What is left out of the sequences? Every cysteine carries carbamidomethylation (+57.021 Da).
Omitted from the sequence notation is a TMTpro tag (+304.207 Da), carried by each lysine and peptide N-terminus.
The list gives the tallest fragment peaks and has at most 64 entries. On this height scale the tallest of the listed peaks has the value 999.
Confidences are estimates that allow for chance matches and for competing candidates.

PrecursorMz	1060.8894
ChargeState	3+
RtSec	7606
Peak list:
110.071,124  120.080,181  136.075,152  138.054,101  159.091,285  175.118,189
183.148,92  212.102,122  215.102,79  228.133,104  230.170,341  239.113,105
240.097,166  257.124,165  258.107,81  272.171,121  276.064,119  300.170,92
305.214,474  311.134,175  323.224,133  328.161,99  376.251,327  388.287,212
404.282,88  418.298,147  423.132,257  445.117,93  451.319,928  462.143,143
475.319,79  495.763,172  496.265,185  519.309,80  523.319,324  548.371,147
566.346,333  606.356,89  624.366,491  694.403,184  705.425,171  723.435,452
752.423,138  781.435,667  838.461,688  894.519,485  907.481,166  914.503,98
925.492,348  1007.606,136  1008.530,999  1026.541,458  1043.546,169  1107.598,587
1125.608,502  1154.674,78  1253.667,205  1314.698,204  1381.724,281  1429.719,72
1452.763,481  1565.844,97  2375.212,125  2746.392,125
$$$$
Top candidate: AFTVDSTVQQALWCDFIISQDK, firm, 98%
Molecular formula: C131[13C]14H224N30[15N]4O43S
Calculated monoisotopic mass: 3179.6458 Da
Mass error: +0.2 ppm
Intensity explained: 74%
Bonds covered: 20 of 21
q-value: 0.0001
Organism: Mus musculus
Neutral mass: 3179.646 Da
Interpreted peaks:
1008.530	b7-H2O+
451.319	y1+
838.461	b5+
781.435	y4+
1107.598	b8-H2O+
1125.608	b8+
624.366	b3+
894.519	y5+
1452.763	b11+
305.214	tag ion
1026.541	b7+
723.435	b4+
925.492	b6+
566.346	y2+
376.251	b1+
523.319	b2+
159.091	imm. W
1381.724	b10+
423.132	int(CDF)
1253.667	b9+
694.403	y3+
120.080	imm. F
705.425	b4-H2O+
907.481	b6-H2O+
257.124	int(QQ)
462.143	int(WCD)
1007.606	y6+
276.064	int(CD)
228.133	int(VQ)
328.161	int(QQA)
1565.844	b12+
300.170	int(LW)
606.356	b3-H2O+
215.102	int(VD)
1154.674	y7+
1429.719	y9+

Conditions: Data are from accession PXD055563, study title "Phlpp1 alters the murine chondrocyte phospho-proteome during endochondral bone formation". This sample is of Mus musculus origin. Enzyme: trypsin. Instrument of acquisition: Orbitrap Fusion Lumos.